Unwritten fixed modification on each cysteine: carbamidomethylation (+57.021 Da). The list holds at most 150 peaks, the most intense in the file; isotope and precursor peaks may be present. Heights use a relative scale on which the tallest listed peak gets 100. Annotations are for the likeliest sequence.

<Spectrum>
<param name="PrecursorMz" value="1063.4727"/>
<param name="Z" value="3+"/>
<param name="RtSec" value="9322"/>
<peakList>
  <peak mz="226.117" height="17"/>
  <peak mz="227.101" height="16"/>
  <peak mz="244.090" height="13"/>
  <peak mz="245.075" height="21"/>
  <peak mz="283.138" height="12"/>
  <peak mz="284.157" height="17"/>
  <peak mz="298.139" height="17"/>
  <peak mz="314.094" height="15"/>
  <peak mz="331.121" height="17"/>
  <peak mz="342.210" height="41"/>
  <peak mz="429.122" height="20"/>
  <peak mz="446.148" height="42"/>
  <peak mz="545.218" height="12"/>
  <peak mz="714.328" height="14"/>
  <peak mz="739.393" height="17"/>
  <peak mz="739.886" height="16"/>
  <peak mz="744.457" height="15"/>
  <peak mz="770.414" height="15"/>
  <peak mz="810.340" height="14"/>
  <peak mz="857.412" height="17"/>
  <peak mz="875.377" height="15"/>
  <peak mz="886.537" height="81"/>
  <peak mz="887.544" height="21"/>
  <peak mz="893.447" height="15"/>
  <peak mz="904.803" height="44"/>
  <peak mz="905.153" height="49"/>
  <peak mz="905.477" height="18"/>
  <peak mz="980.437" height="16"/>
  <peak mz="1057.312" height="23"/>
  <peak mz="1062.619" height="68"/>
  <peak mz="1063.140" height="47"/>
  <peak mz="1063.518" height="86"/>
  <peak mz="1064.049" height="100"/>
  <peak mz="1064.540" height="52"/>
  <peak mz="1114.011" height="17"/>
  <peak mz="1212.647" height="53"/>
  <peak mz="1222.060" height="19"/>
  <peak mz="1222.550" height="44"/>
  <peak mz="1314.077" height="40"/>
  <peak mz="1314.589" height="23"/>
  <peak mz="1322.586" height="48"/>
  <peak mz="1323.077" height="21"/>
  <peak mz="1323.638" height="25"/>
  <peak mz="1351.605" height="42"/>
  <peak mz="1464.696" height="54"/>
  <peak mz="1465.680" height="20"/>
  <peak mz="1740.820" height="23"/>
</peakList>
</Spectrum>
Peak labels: 244.090 -> internal-NE, 245.075 -> internal-ED, 314.094 -> b3-NH3, 331.121 -> b3, 429.122 -> b4-NH3, 446.148 -> b4, 545.218 -> b5, 980.437 -> y8, 1114.011 -> y18 2+, 1222.060 -> y20 2+, 1222.550 -> y10, 1314.077 -> y22-NH3 2+, 1314.589 -> y22-NH3 2+ 13C, 1322.586 -> y22 2+, 1323.077 -> y22 2+ 13C, 1351.605 -> y11, 1464.696 -> y12, 1740.820 -> y14
ID: SNEDVNSSELDEEYLIELEKNMSDEEK
Confidence in the match: fairly confident
Other possibilities: none in contention
Modified residues: none; Chemical formula: C131H206N32O58S; Bond coverage: 10 of 26; Neutral mass: 3187.396 Da

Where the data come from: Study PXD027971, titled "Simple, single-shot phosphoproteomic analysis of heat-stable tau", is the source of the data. Species in the dataset: Macaca mulatta and Rattus norvegicus. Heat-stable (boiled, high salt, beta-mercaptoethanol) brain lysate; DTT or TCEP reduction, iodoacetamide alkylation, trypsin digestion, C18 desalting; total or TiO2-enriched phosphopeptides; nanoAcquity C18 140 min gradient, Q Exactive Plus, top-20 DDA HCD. Sample details: material: dorsolateral prefrontal cortex; time: 28.6 years of age; age group: aged; extract: heat-stable fraction, total lysate (unenriched). Cleaved with trypsin.